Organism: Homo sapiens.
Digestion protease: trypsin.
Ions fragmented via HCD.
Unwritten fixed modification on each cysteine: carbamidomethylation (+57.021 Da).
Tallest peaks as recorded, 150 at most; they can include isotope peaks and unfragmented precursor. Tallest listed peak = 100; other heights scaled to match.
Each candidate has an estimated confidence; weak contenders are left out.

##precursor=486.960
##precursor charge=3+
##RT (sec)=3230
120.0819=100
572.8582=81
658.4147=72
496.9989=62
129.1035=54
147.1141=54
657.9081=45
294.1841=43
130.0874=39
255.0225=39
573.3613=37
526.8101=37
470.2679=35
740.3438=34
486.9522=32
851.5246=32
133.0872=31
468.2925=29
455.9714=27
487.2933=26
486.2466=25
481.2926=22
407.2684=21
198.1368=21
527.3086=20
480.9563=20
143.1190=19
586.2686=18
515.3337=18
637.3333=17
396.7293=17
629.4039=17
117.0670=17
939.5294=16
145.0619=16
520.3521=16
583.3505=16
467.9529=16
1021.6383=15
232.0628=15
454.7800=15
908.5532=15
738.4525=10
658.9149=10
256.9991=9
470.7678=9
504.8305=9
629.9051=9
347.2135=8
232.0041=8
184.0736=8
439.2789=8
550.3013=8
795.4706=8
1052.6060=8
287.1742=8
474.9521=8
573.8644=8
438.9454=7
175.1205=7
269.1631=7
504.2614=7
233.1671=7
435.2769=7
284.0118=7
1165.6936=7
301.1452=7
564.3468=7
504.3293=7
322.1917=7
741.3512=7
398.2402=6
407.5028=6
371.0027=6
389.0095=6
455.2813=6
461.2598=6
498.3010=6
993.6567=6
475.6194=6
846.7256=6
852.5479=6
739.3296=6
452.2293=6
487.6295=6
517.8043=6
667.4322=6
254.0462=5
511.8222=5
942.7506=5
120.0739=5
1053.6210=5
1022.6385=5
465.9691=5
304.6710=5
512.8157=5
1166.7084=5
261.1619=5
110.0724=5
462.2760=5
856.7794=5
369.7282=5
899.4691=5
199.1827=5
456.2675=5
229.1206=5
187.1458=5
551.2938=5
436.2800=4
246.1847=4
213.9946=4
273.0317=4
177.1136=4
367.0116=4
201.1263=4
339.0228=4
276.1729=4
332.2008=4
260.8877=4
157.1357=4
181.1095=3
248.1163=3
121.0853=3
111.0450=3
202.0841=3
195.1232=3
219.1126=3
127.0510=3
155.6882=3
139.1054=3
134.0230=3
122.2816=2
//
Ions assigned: 110.0724 imm H, 117.0670 a2, 120.0819 imm F, 121.0853 imm F 13C, 127.0510 b2-H2O, 129.1035 y1-H2O, 130.0874 y1-NH3, 145.0619 b2, 147.1141 y1, 184.0736 b3-H2O, 202.0841 b3, 219.1126 int(AF), 233.1671 int(FL-CO), 261.1619 int(FL), 276.1729 y2-H2O, 294.1841 y2, 304.6710 b6++, 332.2008 int(LAF), 369.7282 y6++, 396.7293 b8++, 407.2684 y3, 438.9454 y11+++, 439.2789 y11+++ 13C, 452.2293 b5, 461.2598 b9-H2O++, 467.9529 y12+++, 470.2679 b9++, 470.7678 b9++ 13C, 480.9563 prec-H2O+++, 481.2926 prec-NH3+++, 504.3293 y8++, 517.8043 b10-H2O++, 520.3521 y4, 526.8101 b10++, 527.3086 b10++ 13C, 564.3468 y9-NH3++, 572.8582 y9++, 573.3613 y9++ 13C, 573.8644 y9++ 13C2, 583.3505 b11++, 629.4039 y10++, 629.9051 y10++ 13C, 657.9081 y11++, 658.4147 y11++ 13C, 658.9149 y11++ 13C2, 667.4322 y5, 738.4525 y6, 939.5294 b9, 1052.6060 b10, 1165.6936 b11
Sequence: GSGIHRLAFLLFK
Estimated confidence: 0.99
Also possible: none found
Modifications: none
Formula: C70H111N19O15
Calculated monoisotopic mass: 1457.8507 Da
Share of listed intensity explained: 54%
Bonds covered: 12 of 12
Neutral mass: 1457.858 Da